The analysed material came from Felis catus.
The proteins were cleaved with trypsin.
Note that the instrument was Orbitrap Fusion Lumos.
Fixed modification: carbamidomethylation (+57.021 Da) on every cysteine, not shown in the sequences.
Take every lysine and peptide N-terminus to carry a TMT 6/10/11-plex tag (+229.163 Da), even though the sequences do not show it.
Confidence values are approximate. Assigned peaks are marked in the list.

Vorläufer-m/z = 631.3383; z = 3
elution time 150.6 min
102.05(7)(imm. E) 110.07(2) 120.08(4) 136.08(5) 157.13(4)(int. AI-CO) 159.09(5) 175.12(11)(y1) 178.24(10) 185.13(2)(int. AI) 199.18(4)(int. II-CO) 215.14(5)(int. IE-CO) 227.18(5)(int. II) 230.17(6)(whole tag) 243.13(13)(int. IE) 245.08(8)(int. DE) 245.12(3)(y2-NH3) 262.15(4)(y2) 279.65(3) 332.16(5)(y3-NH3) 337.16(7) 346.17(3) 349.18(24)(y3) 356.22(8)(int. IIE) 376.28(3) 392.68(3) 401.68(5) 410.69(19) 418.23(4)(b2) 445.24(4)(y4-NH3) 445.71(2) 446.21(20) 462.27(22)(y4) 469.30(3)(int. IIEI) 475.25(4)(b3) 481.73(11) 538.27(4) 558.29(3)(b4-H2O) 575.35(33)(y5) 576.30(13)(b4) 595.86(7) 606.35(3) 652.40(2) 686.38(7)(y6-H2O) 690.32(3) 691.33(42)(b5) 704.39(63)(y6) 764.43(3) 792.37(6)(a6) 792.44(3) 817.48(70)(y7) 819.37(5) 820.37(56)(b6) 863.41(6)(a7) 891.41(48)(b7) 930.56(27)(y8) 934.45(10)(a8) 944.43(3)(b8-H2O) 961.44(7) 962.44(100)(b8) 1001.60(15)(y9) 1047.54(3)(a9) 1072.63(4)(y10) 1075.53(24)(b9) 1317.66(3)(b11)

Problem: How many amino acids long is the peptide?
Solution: It contains 16 residues.

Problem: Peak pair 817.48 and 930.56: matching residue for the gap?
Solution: Observed 113.08, residue mass 113.08, matched to leucine or isoleucine (L/I).

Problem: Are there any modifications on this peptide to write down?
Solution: No, none to report.

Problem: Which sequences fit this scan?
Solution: GMGTDEAAIIEILSSR
How sure: confident, 99%

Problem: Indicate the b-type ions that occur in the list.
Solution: b2, b3, b4, b5, b6, b7, b8, b9 and b11.

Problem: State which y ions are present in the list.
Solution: y1, y2, y3, y4, y5, y6, y7, y8, y9 and y10.

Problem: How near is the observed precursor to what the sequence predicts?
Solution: The theoretical value, m/z 631.3381, yields a relative error of +0.4 ppm.

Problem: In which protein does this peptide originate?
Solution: Annexin (ANXA13, A0ABI7YC11), residues 70 to 85.